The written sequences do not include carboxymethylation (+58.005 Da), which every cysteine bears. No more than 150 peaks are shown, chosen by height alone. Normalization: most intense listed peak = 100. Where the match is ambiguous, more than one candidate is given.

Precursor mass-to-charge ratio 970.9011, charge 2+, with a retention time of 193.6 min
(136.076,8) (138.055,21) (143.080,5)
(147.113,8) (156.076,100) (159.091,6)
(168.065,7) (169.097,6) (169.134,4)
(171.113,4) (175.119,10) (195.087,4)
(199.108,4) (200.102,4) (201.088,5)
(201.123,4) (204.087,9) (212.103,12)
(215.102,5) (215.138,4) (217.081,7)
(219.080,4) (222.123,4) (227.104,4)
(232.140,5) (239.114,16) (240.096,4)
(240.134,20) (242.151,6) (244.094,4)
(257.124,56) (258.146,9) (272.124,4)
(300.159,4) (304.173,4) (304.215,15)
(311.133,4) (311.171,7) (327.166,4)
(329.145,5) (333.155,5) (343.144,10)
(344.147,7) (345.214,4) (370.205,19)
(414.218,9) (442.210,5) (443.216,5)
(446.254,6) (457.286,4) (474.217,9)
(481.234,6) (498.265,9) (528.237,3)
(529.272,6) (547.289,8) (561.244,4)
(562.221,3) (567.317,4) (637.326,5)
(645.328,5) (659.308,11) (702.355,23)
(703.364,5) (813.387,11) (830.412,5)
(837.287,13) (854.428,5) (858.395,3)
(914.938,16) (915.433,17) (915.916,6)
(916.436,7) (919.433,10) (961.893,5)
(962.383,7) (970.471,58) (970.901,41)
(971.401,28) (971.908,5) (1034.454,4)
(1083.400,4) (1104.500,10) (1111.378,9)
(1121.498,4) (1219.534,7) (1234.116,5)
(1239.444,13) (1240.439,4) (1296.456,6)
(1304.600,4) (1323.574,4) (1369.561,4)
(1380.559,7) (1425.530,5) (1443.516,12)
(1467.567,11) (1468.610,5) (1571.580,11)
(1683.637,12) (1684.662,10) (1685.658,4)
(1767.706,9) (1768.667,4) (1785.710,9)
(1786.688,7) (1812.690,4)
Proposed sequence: KESESCDCLQGFQLTH
ID confidence: high, 99%
Monoisotopic mass: 1939.7928 Da
Precursor mass error: -2.6 ppm
Backbone bonds with an ion: 13 of 15
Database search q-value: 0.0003
Peak assignments: 156.076: y1+, 215.138: internal-LT, 217.081: internal-ES, 239.114: y2-H2O+, 240.134: b2-H2O+, 257.124: y2+, 258.146: b2+, 327.166: b3-H2O+, 333.155: internal-QGF, 370.205: y3+, 474.217: b4+, 481.234: y4-NH3+, 498.265: y4+, 561.244: b5+, 645.328: y5+, 702.355: y6+, 703.364: y6+ 13C, 813.387: y7-NH3+, 830.412: y7+, 837.287: b7+, 961.893: p-H2O++, 962.383: p-NH3++, 970.901: p++, 971.401: p++ 13C, 971.908: p++ 13C2, 1104.500: y9+, 1111.378: b9+, 1219.534: y10+, 1239.444: b10+, 1240.439: b10+ 13C, 1296.456: b11+, 1380.559: y11+, 1425.530: b12-H2O+, 1443.516: b12+, 1467.567: y12+, 1571.580: b13+, 1683.637: y14+, 1684.662: b14+, 1685.658: b14+ 13C, 1767.706: b15-H2O+, 1768.667: b15-NH3+, 1785.710: b15+, 1812.690: y15+

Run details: The study covers Callithrix jacchus and Mus musculus. Experimental condition: health: normal; time: adult; extract: postsynaptic density fraction. The digestion used trypsin. The peptide ions were fragmented by HCD; the mass spectrometer was Q Exactive HF-X.